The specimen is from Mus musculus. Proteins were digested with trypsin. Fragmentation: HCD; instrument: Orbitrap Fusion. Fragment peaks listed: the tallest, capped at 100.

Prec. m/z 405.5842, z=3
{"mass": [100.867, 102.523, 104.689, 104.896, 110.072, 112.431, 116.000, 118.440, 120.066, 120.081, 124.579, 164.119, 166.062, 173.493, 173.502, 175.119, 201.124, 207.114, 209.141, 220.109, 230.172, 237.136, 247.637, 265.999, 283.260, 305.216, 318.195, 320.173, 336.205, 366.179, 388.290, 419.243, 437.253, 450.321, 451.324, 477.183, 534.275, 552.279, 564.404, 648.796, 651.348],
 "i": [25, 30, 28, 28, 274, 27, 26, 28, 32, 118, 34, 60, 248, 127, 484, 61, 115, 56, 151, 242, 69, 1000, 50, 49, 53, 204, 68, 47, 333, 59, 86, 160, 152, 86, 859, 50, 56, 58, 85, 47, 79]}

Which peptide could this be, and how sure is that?
VHVTVDLK(+304.21)
Est. probability: 98%

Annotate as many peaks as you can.
451.324 = y1, 564.404 = y2, 237.136 = b2, 336.205 = b3, 437.253 = b4, 651.348 = b6, 318.195 = b3-H2O, 419.243 = b4-H2O, 209.141 = a2, 201.124 = VT internal, 110.072 = immonium H, 305.216 = intact tag